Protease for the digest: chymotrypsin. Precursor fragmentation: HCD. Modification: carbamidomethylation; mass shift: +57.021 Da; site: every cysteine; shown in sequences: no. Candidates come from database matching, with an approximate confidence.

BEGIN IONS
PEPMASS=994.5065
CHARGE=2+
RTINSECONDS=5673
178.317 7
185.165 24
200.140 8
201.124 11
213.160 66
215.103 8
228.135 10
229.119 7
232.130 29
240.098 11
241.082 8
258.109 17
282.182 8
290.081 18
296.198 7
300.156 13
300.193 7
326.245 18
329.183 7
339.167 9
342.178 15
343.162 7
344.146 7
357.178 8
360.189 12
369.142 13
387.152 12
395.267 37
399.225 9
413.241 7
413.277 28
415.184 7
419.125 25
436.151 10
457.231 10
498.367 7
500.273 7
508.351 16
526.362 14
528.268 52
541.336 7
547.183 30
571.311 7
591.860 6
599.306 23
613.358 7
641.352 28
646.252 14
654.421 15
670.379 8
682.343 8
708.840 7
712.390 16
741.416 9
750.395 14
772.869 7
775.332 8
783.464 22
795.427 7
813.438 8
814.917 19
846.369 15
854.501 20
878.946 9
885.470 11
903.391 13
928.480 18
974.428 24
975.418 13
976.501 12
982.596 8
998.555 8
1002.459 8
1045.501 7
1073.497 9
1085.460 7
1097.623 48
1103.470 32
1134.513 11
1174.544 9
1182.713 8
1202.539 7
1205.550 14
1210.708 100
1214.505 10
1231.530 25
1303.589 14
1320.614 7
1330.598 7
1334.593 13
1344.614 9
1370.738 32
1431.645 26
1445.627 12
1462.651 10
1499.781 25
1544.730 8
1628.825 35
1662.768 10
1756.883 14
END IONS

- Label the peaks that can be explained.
  185.17 -> a2, 200.14 -> AK internal, 201.12 -> IS internal, 213.16 -> b2, 215.10 -> y2-NH3, 228.14 -> QV internal, 229.12 -> DI internal, 232.13 -> y2, 240.10 -> QE-H2O internal, 258.11 -> QE internal, 290.08 -> CE internal, 326.25 -> b3, 329.18 -> SLQ internal, 339.17 -> EQV-H2O internal, 342.18 -> y3-H2O, 343.16 -> y3-NH3, 357.18 -> EQV internal, 360.19 -> y3, 369.14 -> EEQ-H2O internal, 387.15 -> EEQ internal, 395.27 -> b4-H2O, 413.28 -> b4, 419.13 -> CEE internal, 498.37 -> a5, 508.35 -> b5-H2O, 526.36 -> b5, 547.18 -> CEEQ internal, 654.42 -> b6, 750.40 -> b13++, 783.46 -> b7, 814.92 -> b14++, 854.50 -> b8, 878.95 -> b15++, 928.48 -> b16++, 982.60 -> b9, 1097.62 -> b10, 1134.51 -> y9, 1182.71 -> a11, 1205.55 -> y10, 1210.71 -> b11, 1334.59 -> y11, 1370.74 -> b12, 1445.63 -> y12-NH3, 1462.65 -> y12, 1499.78 -> b13, 1628.83 -> b14, 1662.77 -> y14, 1756.88 -> b15

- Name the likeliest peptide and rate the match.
  * VLISLQEAKDICEEQVN | confident, 99%

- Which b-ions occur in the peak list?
  b2, b3, b4, b5, b6, b7, b8, b9, b10, b11, b12, b13, b14, b15 and b16.

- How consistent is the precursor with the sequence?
  The calculated m/z comes out at 994.5039, for an error of +2.6 ppm.